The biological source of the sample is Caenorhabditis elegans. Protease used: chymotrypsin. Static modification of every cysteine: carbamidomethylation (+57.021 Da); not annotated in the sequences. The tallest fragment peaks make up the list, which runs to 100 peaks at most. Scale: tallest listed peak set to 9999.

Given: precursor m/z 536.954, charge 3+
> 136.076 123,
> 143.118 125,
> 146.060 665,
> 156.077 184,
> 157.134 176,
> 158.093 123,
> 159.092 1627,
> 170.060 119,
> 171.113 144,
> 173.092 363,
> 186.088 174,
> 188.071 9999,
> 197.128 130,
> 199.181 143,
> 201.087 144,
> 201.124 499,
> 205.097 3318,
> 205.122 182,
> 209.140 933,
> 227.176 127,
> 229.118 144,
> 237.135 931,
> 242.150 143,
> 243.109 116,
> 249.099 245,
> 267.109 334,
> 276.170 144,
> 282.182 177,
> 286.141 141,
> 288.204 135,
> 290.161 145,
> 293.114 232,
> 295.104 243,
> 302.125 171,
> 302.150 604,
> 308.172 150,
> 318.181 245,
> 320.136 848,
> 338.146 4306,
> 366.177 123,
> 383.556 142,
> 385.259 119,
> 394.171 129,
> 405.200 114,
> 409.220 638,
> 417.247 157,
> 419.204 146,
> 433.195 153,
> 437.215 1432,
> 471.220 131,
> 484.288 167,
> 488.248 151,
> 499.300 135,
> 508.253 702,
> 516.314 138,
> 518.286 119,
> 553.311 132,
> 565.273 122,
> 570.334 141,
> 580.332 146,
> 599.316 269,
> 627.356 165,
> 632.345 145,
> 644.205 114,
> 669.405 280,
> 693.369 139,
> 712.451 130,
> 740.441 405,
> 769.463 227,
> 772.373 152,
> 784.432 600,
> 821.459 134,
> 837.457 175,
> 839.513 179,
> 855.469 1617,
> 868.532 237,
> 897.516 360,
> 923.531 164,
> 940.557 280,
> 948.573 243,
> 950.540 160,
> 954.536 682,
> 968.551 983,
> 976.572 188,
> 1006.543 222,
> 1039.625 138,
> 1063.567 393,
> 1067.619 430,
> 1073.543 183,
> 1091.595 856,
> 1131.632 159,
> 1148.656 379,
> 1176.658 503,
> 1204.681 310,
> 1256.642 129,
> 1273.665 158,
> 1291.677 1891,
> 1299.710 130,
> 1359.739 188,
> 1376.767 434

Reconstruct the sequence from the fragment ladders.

Charge 3+ and m/z 536.954 put the neutral mass of the precursor at 1607.840 Da.

b series, N-terminal residue first, counted from a proton (1.007):
b2 201.087: +200.080 = possibly A + E
b3 338.146: +137.059 = H
b4 437.215: +99.069 = V
b5 508.253: +71.038 = A
b6 565.273: +57.020 = G
b7 693.369: +128.096 = K
b8 821.459: +128.090 = K
b10 1006.543: +185.084 = possibly A + N, or G + Q
b11 1063.567: +57.024 = G
b12 1176.658: +113.091 = L/I
b13 1291.677: +115.019 = D
Difference between MH+ less water and the last b ion: 299.16 = possibly L/I + W

These steps get as far as [gap 200.080]HVAGKK[gap 185.084]GLD[gap 299.16], leaving the gaps open. Read L as L or I.

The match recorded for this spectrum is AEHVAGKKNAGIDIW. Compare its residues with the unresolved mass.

The gap of 200.080 is AE, calculated 200.080.
The gap of 185.084 is NA, calculated 185.080.
The gap of 299.16 is IW, calculated 299.163.
Its calculated mass is 1607.842 Da, and the precursor gives 1607.840.

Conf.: near certain
What each peak is:
y1: 205.097
y2: 318.181
b2: 201.087
b3: 338.146
b4: 437.215
b5: 508.253
b6: 565.273
b7: 693.369
b8: 821.459
b10: 1006.543
b11: 1063.567
b12: 1176.658
b13: 1291.677
y12-H2O^2+: 627.356
b3-H2O: 320.136
b4-H2O: 419.204
b13-H2O: 1273.665
a2: 173.092
a4: 409.220
a12: 1148.656
internal AGI: 242.150
internal NAG: 243.109
internal GID: 286.141
internal HVA: 308.172
internal EHV: 366.177
internal AGKK: 385.259
imm. W: 159.092